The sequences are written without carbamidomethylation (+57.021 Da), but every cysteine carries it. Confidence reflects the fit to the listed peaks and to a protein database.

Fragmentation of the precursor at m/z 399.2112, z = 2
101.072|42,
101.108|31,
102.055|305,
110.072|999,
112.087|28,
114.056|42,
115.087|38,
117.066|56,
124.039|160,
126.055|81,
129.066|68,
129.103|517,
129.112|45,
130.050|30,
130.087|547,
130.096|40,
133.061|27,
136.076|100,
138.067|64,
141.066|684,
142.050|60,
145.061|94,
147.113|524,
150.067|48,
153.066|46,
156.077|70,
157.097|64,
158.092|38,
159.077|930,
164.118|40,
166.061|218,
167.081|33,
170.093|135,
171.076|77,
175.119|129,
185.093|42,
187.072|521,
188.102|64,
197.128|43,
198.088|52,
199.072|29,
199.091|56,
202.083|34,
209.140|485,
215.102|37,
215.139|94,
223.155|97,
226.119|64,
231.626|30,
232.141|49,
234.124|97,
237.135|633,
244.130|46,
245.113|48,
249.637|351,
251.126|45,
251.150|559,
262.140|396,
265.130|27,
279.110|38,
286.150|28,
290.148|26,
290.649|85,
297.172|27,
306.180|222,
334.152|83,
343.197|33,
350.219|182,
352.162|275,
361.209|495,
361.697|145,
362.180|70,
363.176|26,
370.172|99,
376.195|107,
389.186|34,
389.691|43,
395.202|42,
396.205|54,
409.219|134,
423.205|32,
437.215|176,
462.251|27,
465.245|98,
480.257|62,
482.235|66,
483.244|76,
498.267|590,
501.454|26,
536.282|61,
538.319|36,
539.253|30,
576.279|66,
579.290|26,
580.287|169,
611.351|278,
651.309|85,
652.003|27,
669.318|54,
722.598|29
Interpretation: GEIHVDK
Confidence: near certain, 98%
Chemical formula: C34H56N10O12 | Mass error: -0.1 ppm | Intensity explained: 68% | Cleavages seen: 5 of 6 | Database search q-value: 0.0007 | Precursor neutral mass: 796.408 Da
Assignments: {"imm H": 110.07, "a_2": 159.08, "internal HV": 237.14, "y_4": 498.27, "internal IH": 251.15, "y_1-NH3": 130.09, "y_1": 147.11, "b_2": 187.07, "y_1-H2O": 129.10, "y_3": 361.21, "internal HV-CO": 209.14, "y_2": 262.14, "y_4++": 249.64, "imm E": 102.06, "y_5": 611.35, "internal HVD": 352.16, "y_5++": 306.18, "internal IHV": 350.22, "b_4": 437.22, "y_6-H2O++": 361.70, "a_4": 409.22, "internal IHVD": 465.25, "internal IH-CO": 223.16, "b_6": 651.31, "y_4-H2O": 480.26, "b_5": 536.28, "y_2-NH3": 245.11, "y_2-H2O": 244.13, "internal VD": 215.10, "y_3-H2O": 343.20, "imm K": 101.11, "y_5-H2O++": 297.17}

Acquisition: Peptides were produced with trypsin as the protease. Which instrument and fragmentation? Q Exactive HF and HCD.